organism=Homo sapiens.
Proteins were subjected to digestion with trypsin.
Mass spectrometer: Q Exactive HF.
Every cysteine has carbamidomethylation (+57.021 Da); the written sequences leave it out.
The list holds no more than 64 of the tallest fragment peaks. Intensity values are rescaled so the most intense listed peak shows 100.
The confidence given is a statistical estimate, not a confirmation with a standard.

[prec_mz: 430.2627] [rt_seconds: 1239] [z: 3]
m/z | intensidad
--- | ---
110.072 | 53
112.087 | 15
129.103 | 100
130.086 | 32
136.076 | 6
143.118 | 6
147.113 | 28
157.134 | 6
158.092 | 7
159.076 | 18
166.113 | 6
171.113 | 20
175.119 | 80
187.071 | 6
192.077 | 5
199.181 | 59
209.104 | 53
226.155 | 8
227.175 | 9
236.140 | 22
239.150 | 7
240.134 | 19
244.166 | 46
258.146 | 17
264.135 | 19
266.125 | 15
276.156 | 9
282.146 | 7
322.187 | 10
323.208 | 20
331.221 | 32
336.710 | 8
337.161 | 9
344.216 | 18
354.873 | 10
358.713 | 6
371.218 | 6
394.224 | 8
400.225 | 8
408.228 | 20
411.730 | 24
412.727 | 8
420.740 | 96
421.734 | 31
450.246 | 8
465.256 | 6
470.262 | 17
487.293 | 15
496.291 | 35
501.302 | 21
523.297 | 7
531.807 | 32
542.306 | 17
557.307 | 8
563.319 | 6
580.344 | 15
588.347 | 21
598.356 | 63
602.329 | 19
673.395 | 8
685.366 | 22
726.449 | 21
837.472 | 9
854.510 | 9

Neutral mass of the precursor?
It is 1287.766 Da, since (m/z − 1.00728) × 3 gives that value.

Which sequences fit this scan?
LLAHQKPPKEK
ID confidence: 0.99
Lower-ranked matches: none

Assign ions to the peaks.
147.11: y1, 276.16: y2, 501.30: y4, 598.36: y5, 726.45: y6, 854.51: y7, 496.29: y8^2+, 531.81: y9^2+, 354.87: y9^3+, 588.35: y10^2+, 227.18: b2, 129.10: y1-H2O, 130.09: y1-NH3, 258.15: y2-H2O, 580.34: y5-H2O, 837.47: y7-NH3, 523.30: y9-NH3^2+, 199.18: a2, 322.19: internal-LAH, 323.21: internal-KPP, 337.16: internal-AHQ, 450.25: internal-LAHQ, 465.26: internal-AHQK, 110.07: imm H